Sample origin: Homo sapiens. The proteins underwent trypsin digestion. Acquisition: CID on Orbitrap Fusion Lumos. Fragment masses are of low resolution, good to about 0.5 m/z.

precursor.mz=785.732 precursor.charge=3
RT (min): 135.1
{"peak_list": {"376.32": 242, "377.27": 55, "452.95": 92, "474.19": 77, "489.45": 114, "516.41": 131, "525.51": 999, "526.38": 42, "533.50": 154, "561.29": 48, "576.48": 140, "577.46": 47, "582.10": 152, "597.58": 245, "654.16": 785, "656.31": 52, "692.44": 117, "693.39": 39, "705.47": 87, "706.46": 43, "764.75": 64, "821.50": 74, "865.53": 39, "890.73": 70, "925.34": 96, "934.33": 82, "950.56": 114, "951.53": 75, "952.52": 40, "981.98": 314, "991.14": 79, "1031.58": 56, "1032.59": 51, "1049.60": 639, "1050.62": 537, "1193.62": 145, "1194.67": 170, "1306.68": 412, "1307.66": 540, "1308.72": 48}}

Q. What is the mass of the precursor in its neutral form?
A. Neutral mass: 2354.174 Da; formula: (m/z − 1.00728) × 3.

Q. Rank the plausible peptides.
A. [+229.1629]-YADLT[+27.9949]EDQLPSC[+57.0215]ESLK[+229.1629] [0.90]

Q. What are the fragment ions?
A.
376.32,y1
489.45,y2
576.48,y3
705.47,y4
865.53,y5
1049.60,y7
525.51,y7^2+
582.10,y8^2+
981.98,y15^2+
692.44,b4
821.50,b5
950.56,b6
533.50,b7^2+
1193.62,b8
597.58,b8^2+
1306.68,b9
654.16,b9^2+
890.73,b13^2+
934.33,b14^2+
1031.58,y7-H2O
561.29,b3-H2O
377.27,y1 M+1
577.46,y3 M+1
706.46,y4 M+1
951.53,b6 M+1
1050.62,y7 M+1

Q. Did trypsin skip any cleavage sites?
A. There are none.

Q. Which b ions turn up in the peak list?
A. b4, b5, b6, b7, b8, b9, b13 and b14.

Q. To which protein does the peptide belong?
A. Phosphoglycerate mutase 1 (PGAM1, P18669), residues 142 to 157.